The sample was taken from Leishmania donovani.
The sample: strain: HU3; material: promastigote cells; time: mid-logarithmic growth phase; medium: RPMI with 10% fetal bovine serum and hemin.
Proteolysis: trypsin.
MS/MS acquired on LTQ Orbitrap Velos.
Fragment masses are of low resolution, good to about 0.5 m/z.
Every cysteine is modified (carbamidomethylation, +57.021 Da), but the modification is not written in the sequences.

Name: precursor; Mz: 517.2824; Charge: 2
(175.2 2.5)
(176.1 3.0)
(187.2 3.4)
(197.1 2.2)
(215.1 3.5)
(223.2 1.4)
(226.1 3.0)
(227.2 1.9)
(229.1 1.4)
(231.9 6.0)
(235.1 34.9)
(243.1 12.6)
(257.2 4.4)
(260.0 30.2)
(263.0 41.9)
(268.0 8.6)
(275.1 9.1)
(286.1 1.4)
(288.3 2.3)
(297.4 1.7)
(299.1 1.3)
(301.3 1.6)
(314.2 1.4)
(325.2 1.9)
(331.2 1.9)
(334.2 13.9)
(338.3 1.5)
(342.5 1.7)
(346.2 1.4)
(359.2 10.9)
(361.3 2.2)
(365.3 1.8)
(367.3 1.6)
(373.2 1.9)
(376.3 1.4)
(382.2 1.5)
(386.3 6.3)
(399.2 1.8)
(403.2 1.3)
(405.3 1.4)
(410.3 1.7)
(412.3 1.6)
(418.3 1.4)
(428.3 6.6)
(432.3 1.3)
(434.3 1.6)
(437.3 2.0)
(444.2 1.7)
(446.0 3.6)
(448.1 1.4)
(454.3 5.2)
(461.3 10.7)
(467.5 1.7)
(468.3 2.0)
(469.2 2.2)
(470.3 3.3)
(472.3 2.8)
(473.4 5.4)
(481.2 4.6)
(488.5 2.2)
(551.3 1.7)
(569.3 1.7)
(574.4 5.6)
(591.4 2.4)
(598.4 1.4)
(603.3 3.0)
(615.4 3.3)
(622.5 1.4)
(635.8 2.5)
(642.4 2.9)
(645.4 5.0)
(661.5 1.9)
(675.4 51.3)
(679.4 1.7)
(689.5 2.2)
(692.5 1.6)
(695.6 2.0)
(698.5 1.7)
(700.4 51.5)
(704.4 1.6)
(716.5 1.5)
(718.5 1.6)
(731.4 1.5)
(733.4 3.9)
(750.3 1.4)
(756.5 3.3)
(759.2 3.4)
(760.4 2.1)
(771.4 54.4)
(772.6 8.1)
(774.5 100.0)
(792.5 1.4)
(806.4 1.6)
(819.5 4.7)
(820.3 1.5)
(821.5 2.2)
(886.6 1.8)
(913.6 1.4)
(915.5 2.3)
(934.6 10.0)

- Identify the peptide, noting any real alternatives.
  {"VCVTLWGAK": "99%"}

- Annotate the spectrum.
  243.1 is b2-NH3, 257.2 is y3-H2O, 260.0 is b2, 275.1 is y3, 359.2 is b3, 461.3 is y4, 574.4 is y5, 675.4 is y6, 756.5 is y7-H2O, 774.5 is y7, 934.6 is y8

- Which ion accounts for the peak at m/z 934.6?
  m/z 934.6 is labelled y8, which refers to the last 8 residues (CVTLWGAK), charge 1+.

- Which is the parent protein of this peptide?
  Amastin surface glycofamily protein (CGC21_12110, A0A504XD35), residues 42 to 50; it is shared, with other genes numbering 10.

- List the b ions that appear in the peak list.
  b2 and b3.

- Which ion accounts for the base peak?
  Ion: y7. m/z: 774.5. Corresponds to the last 7 residues (VTLWGAK), charge 1+.